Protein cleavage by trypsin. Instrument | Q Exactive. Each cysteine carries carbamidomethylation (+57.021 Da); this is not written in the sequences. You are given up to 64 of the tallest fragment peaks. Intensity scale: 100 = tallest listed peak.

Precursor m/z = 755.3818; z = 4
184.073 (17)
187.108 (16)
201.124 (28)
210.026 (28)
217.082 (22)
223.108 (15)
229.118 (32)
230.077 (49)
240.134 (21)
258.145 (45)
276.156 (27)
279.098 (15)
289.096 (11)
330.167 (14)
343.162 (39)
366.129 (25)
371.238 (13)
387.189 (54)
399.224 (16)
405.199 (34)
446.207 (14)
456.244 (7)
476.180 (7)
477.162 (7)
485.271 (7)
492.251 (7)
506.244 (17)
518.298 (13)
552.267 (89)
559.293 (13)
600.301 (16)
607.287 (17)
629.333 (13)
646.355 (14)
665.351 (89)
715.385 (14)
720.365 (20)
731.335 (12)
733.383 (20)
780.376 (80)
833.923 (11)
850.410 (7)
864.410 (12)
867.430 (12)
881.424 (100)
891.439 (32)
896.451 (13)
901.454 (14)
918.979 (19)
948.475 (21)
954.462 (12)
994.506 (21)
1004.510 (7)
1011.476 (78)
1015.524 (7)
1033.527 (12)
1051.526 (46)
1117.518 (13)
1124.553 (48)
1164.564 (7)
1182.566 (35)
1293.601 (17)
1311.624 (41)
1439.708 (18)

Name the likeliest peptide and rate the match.
FKLEQSYDLIDNLKEMGLTDLFEEK
P(correct): 99%

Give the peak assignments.
- y7, 881.424
- y4, 552.267
- y5, 665.351
- y6, 780.376
- b8, 1011.476
- y3-18, 387.189
- DN internal, 230.077
- b9, 1124.553
- y9, 1051.526
- y2-18, 258.145
- y11, 1311.624
- IDN internal, 343.162
- y10, 1182.566
- y3, 405.199
- DL internal, 229.118
- y15^2+, 891.439
- DL-28 internal, 201.124
- y2, 276.156
- SYD internal, 366.129
- TD internal, 217.082
- y8, 994.506
- b6, 733.383
- y12^2+, 720.365
- b15^2+, 918.979
- y12, 1439.708
- y11-18, 1293.601
- b8^2+, 506.244
- YD internal, 279.098
- KEMG internal, 446.207
- LTD internal, 330.167
- b5, 646.355
- b6-18, 715.385
- b7, 896.451
- b5-17, 629.333
- b4, 518.298
- b3-18, 371.238
- y7-17, 864.410
- y9-18, 1033.527
- y14^2+, 833.923
- y10-18, 1164.564
- NLKE internal, 485.271
- y17^2+, 1004.510
- LIDN internal, 456.244

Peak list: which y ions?
y2, y3, y4, y5, y6, y7, y8, y9, y10, y11, y12, y14, y15 and y17.

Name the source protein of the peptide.
Heparin cofactor 2 (LOC106580206, A0A1S3NM66), residues 411 to 435.

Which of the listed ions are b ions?
b4, b5, b6, b7, b8, b9 and b15.